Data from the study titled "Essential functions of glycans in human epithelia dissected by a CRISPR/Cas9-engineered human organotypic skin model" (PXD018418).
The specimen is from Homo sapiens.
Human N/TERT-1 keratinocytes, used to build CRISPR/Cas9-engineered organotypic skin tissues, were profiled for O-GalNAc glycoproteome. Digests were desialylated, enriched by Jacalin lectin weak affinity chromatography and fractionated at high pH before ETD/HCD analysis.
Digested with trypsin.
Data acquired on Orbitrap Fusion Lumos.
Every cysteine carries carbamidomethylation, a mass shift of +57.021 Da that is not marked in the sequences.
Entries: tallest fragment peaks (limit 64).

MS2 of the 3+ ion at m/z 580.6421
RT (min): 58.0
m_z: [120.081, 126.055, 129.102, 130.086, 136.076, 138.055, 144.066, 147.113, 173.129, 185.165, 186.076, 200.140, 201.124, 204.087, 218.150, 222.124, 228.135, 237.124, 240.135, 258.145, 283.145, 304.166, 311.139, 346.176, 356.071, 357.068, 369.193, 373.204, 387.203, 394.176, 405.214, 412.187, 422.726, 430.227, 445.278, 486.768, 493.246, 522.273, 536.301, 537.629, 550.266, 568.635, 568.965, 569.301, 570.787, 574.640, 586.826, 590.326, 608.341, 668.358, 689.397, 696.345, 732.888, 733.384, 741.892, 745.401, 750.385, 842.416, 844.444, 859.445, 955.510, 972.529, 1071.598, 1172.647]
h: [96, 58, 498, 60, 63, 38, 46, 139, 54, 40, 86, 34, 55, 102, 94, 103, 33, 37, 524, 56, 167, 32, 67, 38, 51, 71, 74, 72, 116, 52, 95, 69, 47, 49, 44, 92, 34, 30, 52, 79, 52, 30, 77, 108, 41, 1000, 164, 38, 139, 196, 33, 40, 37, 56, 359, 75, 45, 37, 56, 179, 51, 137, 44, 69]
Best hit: EKFYTVINHYNLAK (confidence 0.99)
Mods: none | Theoretical neutral mass: 1738.9043 Da | Share of listed intensity explained: 80% | Protein match: Neuronal vesicle trafficking-associated protein 1 (NSG1, P42857) | Location: 141-154 | Order not fixed by the main ion series: N11-L12
Peak assignments: 574.640 (precursor-H2O+++) | 240.135 (b2-H2O) | 129.102 (y1-H2O) | 741.892 (y12++) | 668.358 (y11++) | 859.445 (y7) | 283.145 (int. FY-CO) | 586.826 (y10++) | 147.113 (y1) | 608.341 (y5) | 972.529 (y8) | 387.203 (b3-H2O) | 120.081 (immonium F) | 405.214 (b3) | 218.150 (y2) | 486.768 (y8++) | 537.629 (y13+++) | 745.401 (y6) | 373.204 (y6++) | 1172.647 (y10) | 412.187 (int. FYT) | 311.139 (int. FY) | 136.076 (immonium Y) | 130.086 (y1-NH3) | 733.384 (y12-NH3++) | 258.145 (b2) | 201.124 (y2-NH3) | 394.176 (int. FYT-H2O) | 536.301 (y9++) | 550.266 (b4-H2O) | 955.510 (y8-NH3) | 430.227 (y7++) | 750.385 (b6-H2O) | 1071.598 (y9) | 445.278 (y4) | 696.345 (b11-H2O++) | 842.416 (y7-NH3) | 732.888 (y12-H2O++) | 200.140 (y2-H2O) | 228.135 (int. IN)